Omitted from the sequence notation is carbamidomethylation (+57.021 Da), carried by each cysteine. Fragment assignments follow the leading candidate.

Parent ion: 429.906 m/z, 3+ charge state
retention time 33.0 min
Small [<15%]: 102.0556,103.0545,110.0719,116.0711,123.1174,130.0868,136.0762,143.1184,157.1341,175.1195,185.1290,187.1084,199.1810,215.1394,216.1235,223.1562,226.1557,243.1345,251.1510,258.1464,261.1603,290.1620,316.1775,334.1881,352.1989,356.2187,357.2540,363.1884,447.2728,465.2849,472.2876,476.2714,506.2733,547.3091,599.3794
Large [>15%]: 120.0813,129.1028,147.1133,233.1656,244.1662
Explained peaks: 147.1133 y1 +K; 363.1884 y3 +SE; 476.2714 y4 +L; 547.3091 y5 +A; 251.1510 b2 +HL; 352.1989 b3 +T; 465.2849 b4 +I; 129.1028 y1-H2O; 130.0868 y1-NH3; 258.1464 y2-H2O; 334.1881 b3-H2O; 447.2728 b4-H2O; 223.1562 a2; 157.1341 AL-CO internal; 185.1290 AL internal; 215.1394 LT internal; 233.1656 IF-CO internal; 261.1603 IF internal; 102.0556 imm E; 110.0719 imm H; 120.0813 imm F
Matches:
- HLTIFEALSEK (0.99)
PTMs: none
Bond coverage: 7 of 10
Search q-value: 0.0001
Precursor neutral mass: 1286.696 Da
Residues the ladder does not order: H1-L2, F5-E6, S9-E10

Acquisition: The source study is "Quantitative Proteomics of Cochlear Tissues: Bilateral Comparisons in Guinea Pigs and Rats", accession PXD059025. The study's record names Rattus norvegicus and Cavia porcellus. The sample: run type: fraction series; material: cochlea (whole tissue); health: healthy; extract: SDS-PAGE in-gel trypsin digest; fraction: gel slice 4. The protein sample was treated with trypsin for digestion. Instrument and fragmentation method: Q Exactive, HCD.